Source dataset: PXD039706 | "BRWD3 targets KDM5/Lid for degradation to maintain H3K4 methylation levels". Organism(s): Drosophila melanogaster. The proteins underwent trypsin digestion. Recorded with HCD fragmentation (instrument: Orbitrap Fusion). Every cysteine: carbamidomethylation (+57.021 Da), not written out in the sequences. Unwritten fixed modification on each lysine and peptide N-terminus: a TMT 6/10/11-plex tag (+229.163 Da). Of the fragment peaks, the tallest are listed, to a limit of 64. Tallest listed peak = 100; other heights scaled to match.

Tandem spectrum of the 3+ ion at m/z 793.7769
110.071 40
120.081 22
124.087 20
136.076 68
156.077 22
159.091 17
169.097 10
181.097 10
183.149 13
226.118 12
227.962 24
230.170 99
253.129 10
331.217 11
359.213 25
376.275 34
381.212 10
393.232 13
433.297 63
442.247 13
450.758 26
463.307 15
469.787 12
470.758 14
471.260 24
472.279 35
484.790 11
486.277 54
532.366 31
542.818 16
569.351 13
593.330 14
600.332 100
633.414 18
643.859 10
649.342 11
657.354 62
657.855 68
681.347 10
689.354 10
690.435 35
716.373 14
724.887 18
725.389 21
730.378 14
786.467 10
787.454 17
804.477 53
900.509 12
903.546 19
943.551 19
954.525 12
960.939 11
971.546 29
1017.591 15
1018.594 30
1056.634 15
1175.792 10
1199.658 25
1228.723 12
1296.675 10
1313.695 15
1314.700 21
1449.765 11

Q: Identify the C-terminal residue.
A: Lysine, symbol K.

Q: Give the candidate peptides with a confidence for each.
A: RAEISNAIDNYVNGTVGK 0.90

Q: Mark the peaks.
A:
y1: 376.275
y2: 433.297
y3: 532.366
y4: 633.414
y5: 690.435
y6: 804.477
y7: 903.546
b5: 786.467
b6: 900.509
b6²⁺: 450.758
b7: 971.546
b7²⁺: 486.277
b8²⁺: 542.818
b9: 1199.658
b9²⁺: 600.332
b10: 1313.695
b10²⁺: 657.354
y6-NH3: 787.454
b6-NH3²⁺: 442.247
b7-NH3: 954.525
b10-NH3: 1296.675
b11-NH3²⁺: 730.378
a7: 943.551
Imm-Y: 136.076
whole tag: 230.170
b10²⁺ 13C: 657.855
b10 13C: 1314.700

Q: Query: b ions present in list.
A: b5, b6, b7, b8, b9 and b10.

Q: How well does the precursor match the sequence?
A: The deviation from the calculated m/z of 793.7726 is +5.4 ppm.